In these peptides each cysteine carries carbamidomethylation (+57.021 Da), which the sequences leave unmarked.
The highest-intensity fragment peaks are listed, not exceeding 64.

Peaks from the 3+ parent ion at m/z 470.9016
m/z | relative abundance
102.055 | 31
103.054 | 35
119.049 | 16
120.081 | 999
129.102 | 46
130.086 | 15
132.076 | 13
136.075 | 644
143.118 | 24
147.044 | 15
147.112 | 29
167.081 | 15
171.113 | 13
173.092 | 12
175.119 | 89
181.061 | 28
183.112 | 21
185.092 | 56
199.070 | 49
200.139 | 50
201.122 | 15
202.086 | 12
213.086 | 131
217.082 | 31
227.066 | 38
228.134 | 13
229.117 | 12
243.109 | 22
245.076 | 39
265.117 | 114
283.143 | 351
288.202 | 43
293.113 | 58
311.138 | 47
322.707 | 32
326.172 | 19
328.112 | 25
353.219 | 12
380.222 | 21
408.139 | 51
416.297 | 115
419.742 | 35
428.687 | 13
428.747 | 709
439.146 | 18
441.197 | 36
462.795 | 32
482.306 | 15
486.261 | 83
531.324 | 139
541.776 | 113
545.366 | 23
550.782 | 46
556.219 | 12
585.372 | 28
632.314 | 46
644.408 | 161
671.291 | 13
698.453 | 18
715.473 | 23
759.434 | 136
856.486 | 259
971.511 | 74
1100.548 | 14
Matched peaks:
y1+ 175.119
y2+ 288.202
y3+ 416.297
y4+ 531.324
y5+ 644.408
y5++ 322.707
y6+ 759.434
y6++ 380.222
y7+ 856.486
y7++ 428.747
y8+ 971.511
y8++ 486.261
y9+ 1100.548
y9++ 550.782
y10++ 632.314
b2+ 311.138
y3-NH3++ 200.139
y7-H2O++ 419.742
y9-H2O++ 541.776
a2+ 283.143
int(DP-CO) 185.092
int(DL-CO) 201.122
int(DP) 213.086
int(ED-CO) 217.082
int(ED-H2O) 227.066
int(DL) 229.117
int(ED) 245.076
int(YE-CO) 265.117
int(YE) 293.113
int(PDL) 326.172
int(DPD) 328.112
int(YED) 408.139
int(DPDL) 441.197
Imm-E 102.055
Imm-F 120.081
Imm-Y 136.075
Sequence: FYEDPDLDKIR
Confidence: very strong, 99%
Calculated monoisotopic mass: 1409.6827 Da; Error: +0.2 ppm; Intensity explained: 89%; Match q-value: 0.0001; Measured neutral mass: 1409.683 Da; Order not fixed by the main ion series: none

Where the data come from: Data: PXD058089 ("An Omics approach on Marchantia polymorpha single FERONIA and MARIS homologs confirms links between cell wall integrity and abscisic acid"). In terms of species, the sample is from Marchantia polymorpha. Thalli with rhizoids ground, urea/DTT extraction, chloroform-methanol precipitation, trypsin digest; pooled library SCX StageTip fractionation; EASY-nLC 1200 C18 nanoLC, Q Exactive Plus, data-dependent Top15 HCD. Sample conditions: run type: fraction series; material: thallus with rhizoids; pooled conditions: Tak-1, Tak-2, Mpfer-1, Mpmri-1; extract: strong cation exchange fractionation; fraction: SCX fraction 7. The protease here was trypsin. Tandem mass spectra were obtained on Q Exactive Plus by means of HCD fragmentation.